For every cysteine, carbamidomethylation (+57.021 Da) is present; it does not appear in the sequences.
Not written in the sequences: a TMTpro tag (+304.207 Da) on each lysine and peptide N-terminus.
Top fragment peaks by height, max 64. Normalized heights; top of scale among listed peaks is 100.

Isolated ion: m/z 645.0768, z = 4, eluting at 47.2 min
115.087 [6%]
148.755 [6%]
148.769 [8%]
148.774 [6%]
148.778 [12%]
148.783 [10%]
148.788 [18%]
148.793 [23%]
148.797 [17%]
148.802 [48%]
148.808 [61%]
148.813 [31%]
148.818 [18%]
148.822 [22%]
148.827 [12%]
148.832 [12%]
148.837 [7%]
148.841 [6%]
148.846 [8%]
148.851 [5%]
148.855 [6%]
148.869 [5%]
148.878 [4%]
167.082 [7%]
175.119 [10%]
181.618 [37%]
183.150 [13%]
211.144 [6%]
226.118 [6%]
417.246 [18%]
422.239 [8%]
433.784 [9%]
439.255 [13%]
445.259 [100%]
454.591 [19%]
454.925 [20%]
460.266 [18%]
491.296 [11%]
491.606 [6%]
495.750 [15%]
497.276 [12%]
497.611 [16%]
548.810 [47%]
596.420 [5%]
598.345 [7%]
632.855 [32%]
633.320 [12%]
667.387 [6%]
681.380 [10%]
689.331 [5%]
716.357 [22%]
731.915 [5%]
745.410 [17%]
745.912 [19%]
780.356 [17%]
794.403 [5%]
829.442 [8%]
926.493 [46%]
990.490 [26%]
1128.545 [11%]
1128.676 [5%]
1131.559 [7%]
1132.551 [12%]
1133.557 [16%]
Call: EKDDVS(+79.97)PQPLM(+15.99)TDLER (confidence 0.99)
Theoretical neutral mass: 2576.2690 Da
Mass error: +3.5 ppm
Share of listed intensity explained: 32%
Bond coverage: 9 of 15
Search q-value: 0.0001
Protein's organism: Mus musculus
Fragment matches: y1 (175.119); y3 (417.246); b2^2 (433.784); b3^2 (491.296); y8^2 (495.750); b4^2 (548.810); b5^2 (598.345); b6-H3PO4^2 (632.855); y5 (633.320); b7-H3PO4^2 (681.380); y6-CH4SO (716.357); b8-H3PO4^2 (745.410); b8-H3PO4^2 iso1 (745.912); y6 (780.356); b8^2 (794.403); y7-CH4SO (829.442); y8-CH4SO (926.493); y8 (990.490)

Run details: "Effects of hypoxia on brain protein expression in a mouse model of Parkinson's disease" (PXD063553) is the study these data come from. Source species: Mus musculus. Sample details: strain: C57BL/6J; material: substantia nigra; extract: phosphopeptide enrichment (Fe-NTA); method: TMTpro multiplex, Orbitrap LC-MS/MS; mixed conditions: alpha-synuclein monomer or preformed fibril injection, normoxia (21% oxygen) or hypoxia (11% oxygen). Digested with trypsin. The data were collected using HCD fragmentation.